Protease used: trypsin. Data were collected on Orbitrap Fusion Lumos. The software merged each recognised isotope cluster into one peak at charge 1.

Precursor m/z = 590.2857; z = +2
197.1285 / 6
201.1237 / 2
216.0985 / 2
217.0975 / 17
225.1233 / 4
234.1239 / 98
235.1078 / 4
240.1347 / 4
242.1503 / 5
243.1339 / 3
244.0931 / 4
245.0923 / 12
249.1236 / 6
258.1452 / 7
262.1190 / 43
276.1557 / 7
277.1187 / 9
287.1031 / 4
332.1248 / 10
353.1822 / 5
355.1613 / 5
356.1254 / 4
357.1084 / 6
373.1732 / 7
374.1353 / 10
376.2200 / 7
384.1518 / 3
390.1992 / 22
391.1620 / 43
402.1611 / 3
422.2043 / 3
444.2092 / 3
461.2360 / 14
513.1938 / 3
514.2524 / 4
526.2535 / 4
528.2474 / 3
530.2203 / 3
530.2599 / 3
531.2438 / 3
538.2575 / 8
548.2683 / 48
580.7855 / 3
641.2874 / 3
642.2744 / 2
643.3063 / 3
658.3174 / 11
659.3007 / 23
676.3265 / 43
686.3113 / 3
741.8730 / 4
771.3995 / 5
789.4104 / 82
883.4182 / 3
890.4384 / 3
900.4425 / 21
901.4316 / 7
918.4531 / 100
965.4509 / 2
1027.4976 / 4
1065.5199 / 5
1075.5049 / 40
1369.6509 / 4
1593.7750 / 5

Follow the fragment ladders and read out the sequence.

The 2+ precursor at m/z 590.2857 corresponds to a neutral mass of 1178.557 Da.

The y ions, taken from the C-terminus, build up from water plus a proton (19.018):
y2 276.1557: +257.1379 = a gap, perhaps E + K, or R + T
y3 390.1992: +114.0435 = N
y4 461.2360: +71.0368 = A
y5 548.2683: +87.0323 = S
y6 676.3265: +128.0582 = Q
y7 789.4104: +113.0839 = L/I
y8 918.4531: +129.0427 = E
y9 1065.5199: +147.0668 = F
From the last y ion to the intact peptide (MH+): 114.04 = N

b ladder, read from the N-terminal end, beginning with a proton (1.007):
b2 262.1190: +261.1117 = a gap, perhaps F + N
b3 391.1620: +129.0430 = E

These steps get as far as NFELQSAN<gap 257.1379>, leaving the gaps open. Each L may be isoleucine.

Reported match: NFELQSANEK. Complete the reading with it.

257.1379 = EK (calculated 257.138)
Peptide mass: 1178.557 Da (calculated).

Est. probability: 99%
Peak labels:
* 216.0985 = internal-QS
* 225.1233 = internal-EL-H2O
* 234.1239 = a2
* 242.1503 = internal-LQ
* 243.1339 = internal-EL
* 244.0931 = internal-NE
* 245.0923 = b2-NH3
* 249.1236 = internal-FE-CO
* 258.1452 = y2-H2O
* 262.1190 = b2
* 276.1557 = y2
* 277.1187 = internal-FE
* 373.1732 = y3-NH3
* 374.1353 = b3-NH3
* 390.1992 = y3
* 391.1620 = b3
* 402.1611 = internal-SANE
* 444.2092 = y4-NH3
* 461.2360 = y4
* 530.2599 = y5-H2O
* 531.2438 = y5-NH3
* 548.2683 = y5
* 658.3174 = y6-H2O
* 659.3007 = y6-NH3
* 676.3265 = y6
* 771.3995 = y7-H2O
* 789.4104 = y7
* 900.4425 = y8-H2O
* 901.4316 = y8-NH3
* 918.4531 = y8
* 1065.5199 = y9